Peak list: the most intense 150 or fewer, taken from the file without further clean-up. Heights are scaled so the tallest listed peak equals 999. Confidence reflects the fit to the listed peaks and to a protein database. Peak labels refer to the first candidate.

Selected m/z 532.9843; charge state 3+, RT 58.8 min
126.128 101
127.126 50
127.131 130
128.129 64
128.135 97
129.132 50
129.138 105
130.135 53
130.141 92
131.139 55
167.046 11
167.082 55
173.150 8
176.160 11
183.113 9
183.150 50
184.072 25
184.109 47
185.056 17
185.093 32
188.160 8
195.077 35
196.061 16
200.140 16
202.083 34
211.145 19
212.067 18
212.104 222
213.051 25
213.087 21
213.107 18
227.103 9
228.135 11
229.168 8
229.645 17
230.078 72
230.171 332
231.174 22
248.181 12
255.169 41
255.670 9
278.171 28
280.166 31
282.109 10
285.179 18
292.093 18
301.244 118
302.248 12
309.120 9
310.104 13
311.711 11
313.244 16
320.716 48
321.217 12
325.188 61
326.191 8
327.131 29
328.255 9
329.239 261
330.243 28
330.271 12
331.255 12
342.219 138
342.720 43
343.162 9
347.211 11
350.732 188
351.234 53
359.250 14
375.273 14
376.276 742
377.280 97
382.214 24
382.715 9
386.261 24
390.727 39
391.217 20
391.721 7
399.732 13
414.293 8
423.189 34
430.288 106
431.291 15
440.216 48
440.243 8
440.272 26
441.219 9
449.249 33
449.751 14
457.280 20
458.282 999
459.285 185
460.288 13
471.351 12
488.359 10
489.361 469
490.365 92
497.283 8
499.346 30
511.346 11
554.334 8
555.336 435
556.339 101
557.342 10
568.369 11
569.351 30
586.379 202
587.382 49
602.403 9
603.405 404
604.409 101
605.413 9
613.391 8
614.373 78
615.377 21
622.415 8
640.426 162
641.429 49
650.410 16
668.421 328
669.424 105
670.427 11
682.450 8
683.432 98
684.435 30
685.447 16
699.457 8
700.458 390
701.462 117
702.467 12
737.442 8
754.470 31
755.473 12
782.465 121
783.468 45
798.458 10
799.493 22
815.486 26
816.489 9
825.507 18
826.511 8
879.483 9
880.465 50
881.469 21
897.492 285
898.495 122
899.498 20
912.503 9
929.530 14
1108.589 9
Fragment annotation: 376.276 [y1], 489.361 [y2], 603.405 [y3], 700.458 [y4], 350.732 [y4++], 815.486 [y5], 929.530 [y6], 329.239 [b1], 458.282 [b2], 555.336 [b3], 668.421 [b4], 782.465 [b5], 897.492 [b6], 1108.589 [b8], 359.250 [y1-NH3], 471.351 [y2-H2O], 586.379 [y3-NH3], 682.450 [y4-H2O], 683.432 [y4-NH3], 342.219 [y4-NH3++], 798.458 [y5-NH3], 399.732 [y5-NH3++], 912.503 [y6-NH3], 440.272 [b2-H2O], 650.410 [b4-H2O], 879.483 [b6-H2O], 880.465 [b6-NH3], 301.244 [a1], 430.288 [a2], 640.426 [a4], 754.470 [a5], 183.150 [internal-PI-CO], 184.109 [internal-PN-CO], 185.093 [internal-DP-CO], 200.140 [internal-IN-CO], 202.083 [internal-ND-CO], 211.145 [internal-PI], 212.104 [internal-PN], 213.087 [internal-DP], 227.103 [internal-EP], 228.135 [internal-IN], 230.078 [internal-ND], 325.188 [internal-PIN], 327.131 [internal-NDP], 343.162 [internal-IND], 440.216 [internal-PIND], 230.171 [tag ion], 126.128 [reporter ion], 127.126 [reporter ion], 127.131 [reporter ion], 128.129 [reporter ion], 128.135 [reporter ion], 129.132 [reporter ion], 129.138 [reporter ion], 130.135 [reporter ion], 130.141 [reporter ion], 131.139 [reporter ion], 213.107 [internal-PN 13C], 231.174 [tag ion 13C], 302.248 [a1 13C], 326.191 [internal-PIN 13C], 330.243 [b1 13C], 342.720 [y4-NH3++ 13C], 351.234 [y4++ 13C], 377.280 [y1 13C], 431.291 [a2 13C], 441.219 [internal-PIND 13C], 459.285 [b2 13C], 460.288 [b2 13C2], 490.365 [y2 13C], 556.339 [b3 13C], 557.342 [b3 13C2], 587.382 [y3-NH3 13C], 604.409 [y3 13C], 605.413 [y3 13C2], 641.429 [a4 13C], 669.424 [b4 13C], 670.427 [b4 13C2], 684.435 [y4-NH3 13C], 701.462 [y4 13C], 702.467 [y4 13C2], 755.473 [a5 13C], 783.468 [b5 13C], 816.489 [y5 13C], 881.469 [b6-NH3 13C], 898.495 [b6 13C], 899.498 [b6 13C2]
Call: (+229.16)-VEPINDPNLK(+229.16), 99%
Modifications: a TMT 6/10/11-plex tag on the N-terminus and a TMT 6/10/11-plex tag on K10
Elemental formula: C66[13C]8H123N15[15N]2O21
Mass error: +1.4 ppm
Bonds covered: 9 of 9
Protein: Titin (sls, Q9I7U4)
Organism: Drosophila melanogaster

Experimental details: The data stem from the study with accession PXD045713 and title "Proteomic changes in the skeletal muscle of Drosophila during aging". Origin (species): Drosophila melanogaster. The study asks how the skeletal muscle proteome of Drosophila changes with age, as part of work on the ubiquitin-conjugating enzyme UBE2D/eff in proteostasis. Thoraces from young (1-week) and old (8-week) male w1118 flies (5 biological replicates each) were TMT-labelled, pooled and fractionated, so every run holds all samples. Sample details: run type: fraction series; strain: w1118; material: thorax (skeletal muscle), male; mixed conditions: age 1 week and 8 weeks; fraction: 12. Proteolysis: trypsin. The measurements used Orbitrap Fusion as the mass spectrometer and HCD for fragmentation.